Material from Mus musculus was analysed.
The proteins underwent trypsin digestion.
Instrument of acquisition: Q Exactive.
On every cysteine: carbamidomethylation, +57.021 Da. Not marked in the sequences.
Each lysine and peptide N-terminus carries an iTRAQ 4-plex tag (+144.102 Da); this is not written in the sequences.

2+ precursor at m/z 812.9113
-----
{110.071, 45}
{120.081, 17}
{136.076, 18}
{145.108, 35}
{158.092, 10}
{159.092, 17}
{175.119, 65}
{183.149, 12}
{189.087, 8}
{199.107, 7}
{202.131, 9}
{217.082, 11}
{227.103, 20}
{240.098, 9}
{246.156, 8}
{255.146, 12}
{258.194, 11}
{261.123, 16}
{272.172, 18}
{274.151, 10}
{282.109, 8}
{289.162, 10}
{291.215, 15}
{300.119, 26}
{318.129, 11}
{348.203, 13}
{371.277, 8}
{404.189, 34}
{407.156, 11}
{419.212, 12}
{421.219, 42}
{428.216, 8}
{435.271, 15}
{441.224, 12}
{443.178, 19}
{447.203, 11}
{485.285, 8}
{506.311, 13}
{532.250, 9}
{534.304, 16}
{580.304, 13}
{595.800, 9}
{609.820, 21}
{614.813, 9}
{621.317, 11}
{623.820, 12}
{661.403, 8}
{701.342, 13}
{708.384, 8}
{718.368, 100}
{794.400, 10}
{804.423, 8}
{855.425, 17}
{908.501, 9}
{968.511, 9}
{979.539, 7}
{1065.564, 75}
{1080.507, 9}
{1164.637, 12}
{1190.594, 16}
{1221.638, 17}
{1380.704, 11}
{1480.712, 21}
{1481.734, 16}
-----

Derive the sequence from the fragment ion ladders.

The precursor ion at m/z 812.9113 carries charge 2+, so its neutral mass is 1623.808 Da.

y series, C-terminal residue first, counted from water plus a proton (19.018):
y1 175.119: +156.101 = R
y2 246.156: +71.037 = A
y ion 708.384: +462.228 = residues not identified by this step
y ion 908.501: +200.117 = a gap consistent with L/I + S, or T + V
y ion 979.539: +71.038 = A
y ion 1221.638: +242.099 = a gap consistent with N + Q
Mass difference, last y ion to MH+: 403.18 = residues not identified by this step

Starting from a proton (1.007), the b series reads from the N-terminus:
b1 202.131: +201.124 = G with the terminal +144.10
b2 289.162: +87.031 = S
b3 404.189: +115.027 = D
b4 532.250: +128.061 = Q
b ion 1080.507: +548.257 = residues not identified by this step

Between the cleavages of b 532.250 and y 979.539, by the precursor mass: 114.03 = N
Between the cleavages of b 1080.507 and y 708.384, by the precursor mass: 163.07 = Y
Between the cleavages of b 1080.507 and y 246.156, by the precursor mass: 299.16 = a gap consistent with L/I + W

These singly charged ions give only part of the sequence: GSDQNA<gap 200.117>Y<gap 299.16>AR.

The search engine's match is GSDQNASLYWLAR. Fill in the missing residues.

Gap 200.117 -> SL (200.116)
Gap 299.16 -> WL (299.163)
Whole peptide: calculated 1623.813 Da, measured 1623.808.

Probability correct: 99%
Marked peaks: [(175.119, "y1+"), (246.156, "y2+"), (708.384, "y5+"), (908.501, "y7+"), (979.539, "y8+"), (1221.638, "y10+"), (202.131, "b1+"), (289.162, "b2+"), (404.189, "b3+"), (532.250, "b4+"), (1080.507, "b9+"), (158.092, "y1-NH3+"), (136.076, "immonium Y"), (159.092, "immonium W"), (145.108, "tag ion")]